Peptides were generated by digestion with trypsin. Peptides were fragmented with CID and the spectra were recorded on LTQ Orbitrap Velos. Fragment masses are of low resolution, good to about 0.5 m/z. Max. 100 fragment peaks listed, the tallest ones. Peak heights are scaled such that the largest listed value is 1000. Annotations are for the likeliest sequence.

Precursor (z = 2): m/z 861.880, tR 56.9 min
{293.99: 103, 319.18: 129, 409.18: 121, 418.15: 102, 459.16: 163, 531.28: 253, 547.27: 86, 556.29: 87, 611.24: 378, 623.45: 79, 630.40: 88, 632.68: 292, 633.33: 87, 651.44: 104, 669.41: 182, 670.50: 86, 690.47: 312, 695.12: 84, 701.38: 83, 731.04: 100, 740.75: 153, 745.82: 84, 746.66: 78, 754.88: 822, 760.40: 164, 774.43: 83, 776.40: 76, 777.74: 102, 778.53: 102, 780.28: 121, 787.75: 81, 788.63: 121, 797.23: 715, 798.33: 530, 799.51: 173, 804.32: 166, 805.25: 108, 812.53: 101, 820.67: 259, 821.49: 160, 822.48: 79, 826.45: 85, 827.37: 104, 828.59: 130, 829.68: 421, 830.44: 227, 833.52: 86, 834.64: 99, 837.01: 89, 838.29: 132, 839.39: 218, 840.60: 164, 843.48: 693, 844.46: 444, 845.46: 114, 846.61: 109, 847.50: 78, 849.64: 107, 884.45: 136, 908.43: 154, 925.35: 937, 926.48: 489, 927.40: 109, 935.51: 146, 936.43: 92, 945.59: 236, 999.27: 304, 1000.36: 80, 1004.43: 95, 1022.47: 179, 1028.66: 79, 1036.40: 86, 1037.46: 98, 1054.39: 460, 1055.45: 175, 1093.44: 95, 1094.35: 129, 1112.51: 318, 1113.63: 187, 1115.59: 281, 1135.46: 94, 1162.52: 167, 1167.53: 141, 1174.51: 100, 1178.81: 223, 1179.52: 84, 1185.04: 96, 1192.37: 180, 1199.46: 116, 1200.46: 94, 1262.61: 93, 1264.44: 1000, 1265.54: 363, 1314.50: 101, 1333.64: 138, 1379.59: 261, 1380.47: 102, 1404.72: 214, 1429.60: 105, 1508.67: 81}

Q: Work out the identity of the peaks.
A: 293.99 [y(2) +M(+15.99)K] | 409.18 [y(3) +D] | 611.24 [y(5) +SD] | 797.23 [y(6) +W] | 925.35 [y(8) +GA] | 1054.39 [y(9) +E] | 1167.53 [y(10) +I] | 1264.44 [y(11) +P] | 1379.59 [y(12) +D] | 690.47 [y(12)++] | 1508.67 [y(13) +E] | 754.88 [y(13)++] | 459.16 [b(4)] | 556.29 [b(5) +P] | 669.41 [b(6) +I] | 1112.51 [b(10)] | 1199.46 [b(11) +S] | 1314.50 [b(12) +D] | 1429.60 [b(13) +D] | 1036.40 [y(9)-H2O] | 908.43 [b(9)-H2O] | 780.28 [y(6)-NH3 or b(7)-H2O] | 670.50 [b(6) isotope] | 1055.45 [y(9) isotope] | 1113.63 [b(10) isotope] | 1200.46 [b(11) isotope] | 1265.54 [y(11) isotope] | 1380.47 [y(12) isotope]

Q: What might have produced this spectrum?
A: LTEDPIEGAWSDDM(+15.99)K (confidence 99%)

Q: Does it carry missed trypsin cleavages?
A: Zero missed sites.